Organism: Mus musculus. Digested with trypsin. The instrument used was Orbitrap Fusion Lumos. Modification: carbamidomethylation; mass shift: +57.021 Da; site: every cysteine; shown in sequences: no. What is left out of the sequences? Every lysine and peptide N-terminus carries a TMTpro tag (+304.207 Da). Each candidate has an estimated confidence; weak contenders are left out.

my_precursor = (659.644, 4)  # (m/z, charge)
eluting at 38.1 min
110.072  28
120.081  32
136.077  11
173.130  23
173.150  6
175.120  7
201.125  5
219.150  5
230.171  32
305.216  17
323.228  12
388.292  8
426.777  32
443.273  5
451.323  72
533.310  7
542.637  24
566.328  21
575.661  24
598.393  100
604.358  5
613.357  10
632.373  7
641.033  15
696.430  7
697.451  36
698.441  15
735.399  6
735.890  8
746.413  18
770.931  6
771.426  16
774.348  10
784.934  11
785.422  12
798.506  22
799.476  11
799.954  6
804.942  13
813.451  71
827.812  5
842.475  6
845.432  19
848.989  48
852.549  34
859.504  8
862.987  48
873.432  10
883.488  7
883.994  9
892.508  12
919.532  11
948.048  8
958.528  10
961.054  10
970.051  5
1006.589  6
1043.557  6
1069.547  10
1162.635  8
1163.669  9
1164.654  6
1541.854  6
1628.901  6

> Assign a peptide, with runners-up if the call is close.
KDPDRGYGAGVITVFK
Conf.: 0.99

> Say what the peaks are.
120.081 [F immonium], 136.077 [Y immonium], 173.130 [internal TV-CO], 201.125 [internal TV], 305.216 [intact tag], 426.777 [b2(2+)], 451.323 [y1], 542.637 [b10(3+)], 575.661 [b11(3+)], 598.393 [y2], 613.357 [b12(3+)], 697.451 [y3], 784.934 [b9(2+)], 798.506 [y4], 804.942 [b10-NH3(2+)], 813.451 [b10(2+)], 852.549 [b2], 862.987 [b11(2+)], 883.994 [y14-NH3(2+)], 892.508 [y14(2+)], 919.532 [b12(2+)], 961.054 [b13-H2O(2+)], 970.051 [b13(2+)]